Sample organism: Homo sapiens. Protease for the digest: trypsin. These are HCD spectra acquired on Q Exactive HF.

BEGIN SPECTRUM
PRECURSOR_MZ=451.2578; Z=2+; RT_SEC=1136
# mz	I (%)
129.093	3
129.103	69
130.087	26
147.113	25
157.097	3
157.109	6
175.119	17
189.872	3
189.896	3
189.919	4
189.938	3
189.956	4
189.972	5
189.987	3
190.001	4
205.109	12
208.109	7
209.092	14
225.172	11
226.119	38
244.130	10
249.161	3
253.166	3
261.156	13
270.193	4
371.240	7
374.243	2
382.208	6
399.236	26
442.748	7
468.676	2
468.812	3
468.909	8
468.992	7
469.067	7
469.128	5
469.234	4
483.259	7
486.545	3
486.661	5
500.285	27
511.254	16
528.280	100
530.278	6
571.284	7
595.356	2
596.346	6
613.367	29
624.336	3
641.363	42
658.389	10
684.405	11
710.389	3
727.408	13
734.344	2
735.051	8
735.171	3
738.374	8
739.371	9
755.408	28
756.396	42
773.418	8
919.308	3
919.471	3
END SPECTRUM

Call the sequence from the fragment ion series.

From precursor m/z 451.2578 and charge 2+, the neutral mass comes to 900.501 Da.

The y series goes from the C-terminus, and its starting value is water plus a proton (19.018):
y1 147.113: +128.095 = K
y2 261.156: +114.043 = N
y3 374.243: +113.087 = L/I
From the final y ion to the whole peptide (MH+): 527.27 = a gap that this step does not resolve

b fragments, read from the N-terminus, starting with one proton (1.007):
b2 270.193: +269.186 = possibly L/I + R (order not shown)
b3 399.236: +129.043 = E
b4 528.280: +129.044 = E
b5 641.363: +113.083 = L/I
b6 755.408: +114.045 = N
How far from the last b ion to MH+ minus water? 128.09 = K

These singly charged ions give only part of the sequence: [269.186]EELNK. Any L could be I.

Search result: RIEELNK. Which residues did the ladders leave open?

269.186 Da is RI, whose residues add up to 269.185.
Total: 900.503 Da calculated, 900.501 Da from the precursor.

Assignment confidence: confident
Labelled peaks:
- y(1)-H2O, 129.103
- y(1)-NH3, 130.087
- y(1), 147.113
- y(2)-NH3, 244.130
- b(2)-NH3, 253.166
- y(2), 261.156
- b(2), 270.193
- a(3), 371.240
- y(3), 374.243
- b(3)-NH3, 382.208
- b(3), 399.236
- precursor-NH3²⁺, 442.748
- a(4), 500.285
- b(4)-NH3, 511.254
- b(4), 528.280
- a(5), 613.367
- b(5)-NH3, 624.336
- b(5), 641.363
- y(6)-H2O, 727.408
- b(6)-NH3, 738.374
- b(6), 755.408